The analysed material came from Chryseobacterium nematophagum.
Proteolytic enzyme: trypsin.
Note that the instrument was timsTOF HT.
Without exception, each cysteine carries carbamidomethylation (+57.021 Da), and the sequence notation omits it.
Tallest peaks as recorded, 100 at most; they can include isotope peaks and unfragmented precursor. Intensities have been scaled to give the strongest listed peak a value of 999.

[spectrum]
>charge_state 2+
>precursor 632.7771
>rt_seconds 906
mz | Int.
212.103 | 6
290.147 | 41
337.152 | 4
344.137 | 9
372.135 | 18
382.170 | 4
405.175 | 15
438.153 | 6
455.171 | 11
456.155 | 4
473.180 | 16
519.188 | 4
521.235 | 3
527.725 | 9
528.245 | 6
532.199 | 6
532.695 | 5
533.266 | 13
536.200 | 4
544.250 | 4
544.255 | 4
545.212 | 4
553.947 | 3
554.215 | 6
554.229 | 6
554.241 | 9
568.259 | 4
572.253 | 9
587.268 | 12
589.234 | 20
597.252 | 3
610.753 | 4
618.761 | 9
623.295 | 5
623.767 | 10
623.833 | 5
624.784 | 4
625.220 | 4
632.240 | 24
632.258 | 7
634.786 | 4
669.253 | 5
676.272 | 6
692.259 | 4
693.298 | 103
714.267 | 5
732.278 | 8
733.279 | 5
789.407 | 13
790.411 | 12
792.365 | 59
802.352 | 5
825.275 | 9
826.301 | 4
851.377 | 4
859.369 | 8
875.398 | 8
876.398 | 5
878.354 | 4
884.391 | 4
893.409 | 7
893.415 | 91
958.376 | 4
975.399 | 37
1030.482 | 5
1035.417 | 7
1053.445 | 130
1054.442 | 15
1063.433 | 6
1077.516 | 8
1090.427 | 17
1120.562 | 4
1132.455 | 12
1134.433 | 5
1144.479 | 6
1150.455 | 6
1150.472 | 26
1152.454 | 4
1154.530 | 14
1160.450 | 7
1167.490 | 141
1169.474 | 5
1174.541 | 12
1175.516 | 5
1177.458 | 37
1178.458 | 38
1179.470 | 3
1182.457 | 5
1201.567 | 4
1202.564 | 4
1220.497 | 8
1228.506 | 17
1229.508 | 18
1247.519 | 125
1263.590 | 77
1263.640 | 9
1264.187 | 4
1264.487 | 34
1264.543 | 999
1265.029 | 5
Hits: {"PNCTVCKDDR": "99%"}
Modifications: only the fixed ones
Monoisotopic mass: 1263.5336 Da
Explained intensity: 71%
Bond coverage: 9 of 9
Protein: DUF2147 domain-containing protein (D1631_06540, A0A3M7L9J9)
Residues: 63-72
Protein's organism: Chryseobacterium nematophagum
Cleavage: one end was not made by the enzyme
Marked peaks:
- 212.103: b2
- 290.147: y2
- 344.137: a3
- 372.135: b3
- 405.175: y3
- 455.171: b4-H2O
- 456.155: b4-NH3
- 473.180: b4
- 519.188: internal CKDD
- 533.266: y4
- 544.255: a5
- 554.241: b5-H2O
- 572.253: b5
- 623.767: precursor-H2O^2+
- 676.272: y5-NH3
- 693.298: y5
- 714.267: b6-H2O
- 732.278: b6
- 733.279: b6 isotope
- 792.365: y6
- 875.398: y7-H2O
- 876.398: y7-H2O isotope
- 893.415: y7
- 958.376: b8-NH3
- 975.399: b8
- 1053.445: y8
- 1054.442: y8 isotope
- 1090.427: b9
- 1150.472: y9-NH3
- 1167.490: y9
- 1264.543: precursor